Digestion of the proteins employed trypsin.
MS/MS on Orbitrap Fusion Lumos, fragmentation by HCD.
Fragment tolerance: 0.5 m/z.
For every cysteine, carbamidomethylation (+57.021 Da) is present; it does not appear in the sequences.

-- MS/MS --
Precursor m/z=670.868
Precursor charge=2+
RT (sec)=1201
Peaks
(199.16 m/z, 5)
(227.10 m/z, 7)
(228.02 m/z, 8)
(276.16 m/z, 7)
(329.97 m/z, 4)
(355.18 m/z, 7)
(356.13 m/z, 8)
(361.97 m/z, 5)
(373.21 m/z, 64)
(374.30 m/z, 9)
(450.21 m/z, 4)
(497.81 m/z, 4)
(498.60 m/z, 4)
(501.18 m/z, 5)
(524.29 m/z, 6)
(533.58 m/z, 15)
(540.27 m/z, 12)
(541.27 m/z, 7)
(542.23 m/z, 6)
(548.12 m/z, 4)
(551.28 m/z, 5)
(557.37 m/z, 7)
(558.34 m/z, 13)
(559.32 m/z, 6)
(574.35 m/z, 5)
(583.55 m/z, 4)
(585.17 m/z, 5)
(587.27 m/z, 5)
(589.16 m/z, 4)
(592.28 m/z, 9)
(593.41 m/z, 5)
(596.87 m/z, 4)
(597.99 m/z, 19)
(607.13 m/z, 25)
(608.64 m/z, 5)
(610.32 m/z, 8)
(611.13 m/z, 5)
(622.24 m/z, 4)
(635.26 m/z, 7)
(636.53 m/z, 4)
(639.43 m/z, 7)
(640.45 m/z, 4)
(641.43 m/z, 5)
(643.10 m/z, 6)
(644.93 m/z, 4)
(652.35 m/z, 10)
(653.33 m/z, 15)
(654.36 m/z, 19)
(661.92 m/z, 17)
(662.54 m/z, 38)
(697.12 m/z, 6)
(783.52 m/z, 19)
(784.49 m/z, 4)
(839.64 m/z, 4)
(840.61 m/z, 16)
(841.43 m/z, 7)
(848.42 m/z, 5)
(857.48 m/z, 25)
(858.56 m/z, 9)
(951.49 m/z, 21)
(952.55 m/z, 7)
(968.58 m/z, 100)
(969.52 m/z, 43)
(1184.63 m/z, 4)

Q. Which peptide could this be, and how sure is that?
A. RAQALNEGKPEK (prob. 0.99)

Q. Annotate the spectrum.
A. y2 (276.16); y3 (373.21); y4 (501.18); y5 (558.34); y10^2+ (557.37); y11 (1184.63); b2 (228.02); b5 (540.27); b6 (654.36); b7 (783.52); b8 (840.61); b9 (968.58); b10^2+ (533.58); b11^2+ (597.99); y3-H2O (355.18); b9-NH3 (951.49); precursor-H2O^2+ (661.92); y3 M+1 (374.30); y5 M+1 (559.32); b8 M+1 (841.43); b9-NH3 M+1 (952.55); b9 M+1 (969.52)